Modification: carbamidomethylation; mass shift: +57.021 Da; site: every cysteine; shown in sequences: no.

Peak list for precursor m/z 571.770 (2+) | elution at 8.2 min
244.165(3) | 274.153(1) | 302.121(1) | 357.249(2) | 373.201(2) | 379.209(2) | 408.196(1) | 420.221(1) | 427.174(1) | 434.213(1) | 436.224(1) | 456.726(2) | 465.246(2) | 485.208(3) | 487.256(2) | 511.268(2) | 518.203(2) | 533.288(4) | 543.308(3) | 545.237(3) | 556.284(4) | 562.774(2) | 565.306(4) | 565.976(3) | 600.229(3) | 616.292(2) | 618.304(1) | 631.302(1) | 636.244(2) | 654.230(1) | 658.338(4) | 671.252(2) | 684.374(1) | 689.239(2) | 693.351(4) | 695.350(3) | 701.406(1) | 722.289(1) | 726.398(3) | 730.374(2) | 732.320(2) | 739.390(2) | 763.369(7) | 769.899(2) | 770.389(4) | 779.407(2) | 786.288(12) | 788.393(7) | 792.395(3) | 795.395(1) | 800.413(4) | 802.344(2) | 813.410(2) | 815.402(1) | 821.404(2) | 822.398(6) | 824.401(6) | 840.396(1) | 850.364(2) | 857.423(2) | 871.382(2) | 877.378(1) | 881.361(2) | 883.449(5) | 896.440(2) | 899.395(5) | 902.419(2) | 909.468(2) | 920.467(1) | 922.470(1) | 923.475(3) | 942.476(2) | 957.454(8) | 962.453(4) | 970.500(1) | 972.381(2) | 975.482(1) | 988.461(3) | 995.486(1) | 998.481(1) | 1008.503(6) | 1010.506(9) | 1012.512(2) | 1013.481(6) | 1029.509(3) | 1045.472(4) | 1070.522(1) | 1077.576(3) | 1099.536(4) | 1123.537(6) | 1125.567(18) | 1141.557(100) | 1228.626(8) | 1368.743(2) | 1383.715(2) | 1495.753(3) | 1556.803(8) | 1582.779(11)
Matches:
- PGSNEDADIPK (75%)
Precursor neutral mass: 1141.525 Da
Annotation: 244.165 (y2 +PK), 357.249 (y3 +I), 543.308 (y5 +AD), 658.338 (y6 +D), 988.461 (y9 +SNE), 1045.472 (y10 +G), 485.208 (b5), 600.229 (b6 +D), 671.252 (b7 +A), 786.288 (b8 +D), 654.230 (b7-NH3), 881.361 (b9-H2O), 562.774 (p-H2O(2+))

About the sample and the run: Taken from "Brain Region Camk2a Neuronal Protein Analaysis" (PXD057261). Species: Mus musculus. Sample details: extract: BONCAT-labelled protein enrichment (DBCO beads). Protease: trypsin. Tandem mass spectra were obtained on timsTOF Pro.